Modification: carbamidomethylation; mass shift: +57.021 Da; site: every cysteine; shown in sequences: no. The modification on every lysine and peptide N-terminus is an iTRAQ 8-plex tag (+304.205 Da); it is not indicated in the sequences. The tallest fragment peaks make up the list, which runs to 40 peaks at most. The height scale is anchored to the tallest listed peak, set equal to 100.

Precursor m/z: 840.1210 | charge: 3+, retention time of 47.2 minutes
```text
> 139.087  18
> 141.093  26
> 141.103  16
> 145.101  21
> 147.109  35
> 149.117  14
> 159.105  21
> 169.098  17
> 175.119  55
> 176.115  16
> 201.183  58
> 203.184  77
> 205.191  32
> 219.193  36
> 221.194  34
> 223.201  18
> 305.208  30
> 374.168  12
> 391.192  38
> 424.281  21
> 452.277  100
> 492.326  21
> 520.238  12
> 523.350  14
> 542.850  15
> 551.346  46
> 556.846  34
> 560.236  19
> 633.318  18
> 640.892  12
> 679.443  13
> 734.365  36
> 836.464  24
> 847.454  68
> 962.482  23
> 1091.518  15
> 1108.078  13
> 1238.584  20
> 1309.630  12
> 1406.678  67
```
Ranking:
1. FVKEPAFEDITLESER, firm
PTMs: only the fixed ones
Calculated mass: 2517.3576 Da
Mass error: -6.5 ppm
Share of listed intensity explained: 59%
Cleavages seen: 14 of 15
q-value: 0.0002
Residues the ladder does not order: S14-E15
Peak identities: b1+ 452.277 | y7+ 847.454 | y12+ 1406.678 | y1+ 175.119 | b2+ 551.346 | y3+ 391.192 | y6+ 734.365 | b4++ 556.846 | b9++ 836.464 | y8+ 962.482 | b3++ 492.326 | a1+ 424.281 | y10+ 1238.584 | int PAFED 560.236 | y5+ 633.318 | int PA 169.098 | int PA-CO 141.103 | y9+ 1091.518 | a2+ 523.350 | y4+ 520.238 | b6++ 640.892 | y3-NH3+ 374.168 | y11+ 1309.630

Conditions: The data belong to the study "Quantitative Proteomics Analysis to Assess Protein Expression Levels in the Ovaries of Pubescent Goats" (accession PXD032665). Derived from Capra hircus. The study compares ovarian protein abundance between prepubertal and pubertal goats of an indigenous breed to find proteins linked to puberty onset. Left ovaries from three prepubertal and three pubertal goats were labelled with iTRAQ, pooled and analysed together by LC-MS/MS. Conditions of this sample: strain: Anhui white goat; material: ovary; itraq mix: prepubertal and pubertal ovaries. Protease for the digest: trypsin. Acquisition instrument: Q Exactive HF.